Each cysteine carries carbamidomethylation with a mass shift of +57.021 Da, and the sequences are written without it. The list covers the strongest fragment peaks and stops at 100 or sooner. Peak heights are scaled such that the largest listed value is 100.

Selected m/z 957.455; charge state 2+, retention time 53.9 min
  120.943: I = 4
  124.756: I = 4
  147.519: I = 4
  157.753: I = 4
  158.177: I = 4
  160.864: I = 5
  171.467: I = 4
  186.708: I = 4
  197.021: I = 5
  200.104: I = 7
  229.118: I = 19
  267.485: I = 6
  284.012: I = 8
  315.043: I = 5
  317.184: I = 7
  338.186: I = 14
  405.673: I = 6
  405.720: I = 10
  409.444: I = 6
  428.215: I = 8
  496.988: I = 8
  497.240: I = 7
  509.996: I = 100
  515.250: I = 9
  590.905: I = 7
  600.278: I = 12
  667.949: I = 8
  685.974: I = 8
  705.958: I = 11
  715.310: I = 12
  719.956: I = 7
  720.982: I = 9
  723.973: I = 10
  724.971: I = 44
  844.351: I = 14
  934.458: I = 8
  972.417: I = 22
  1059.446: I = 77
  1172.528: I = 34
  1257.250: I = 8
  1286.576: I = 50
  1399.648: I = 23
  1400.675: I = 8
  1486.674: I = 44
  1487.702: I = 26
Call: LDAQSLNLSQEDFDRY (0.99)
Modified residues: none | Monoisotopic mass: 1912.8803 Da | Explained intensity: 50% | Cleavages seen: 11 of 15 | From protein: Rab5 GDP/GTP exchange factor (RABGEF1, Q9UJ41) | Organism: Homo sapiens | Order not fixed by the main ion series: L1-D2, A3-Q4, F13-D14, R15-Y16
Ion assignments:
200.104 int AQ
229.118 b2
338.186 y2
428.215 b4
497.240 b5-18
515.250 b5
600.278 y4
715.310 y5
844.351 y6
972.417 y7
1059.446 y8
1172.528 y9
1286.576 y10
1399.648 y11
1486.674 y12

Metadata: Sample organism: Homo sapiens. Ions fragmented via HCD.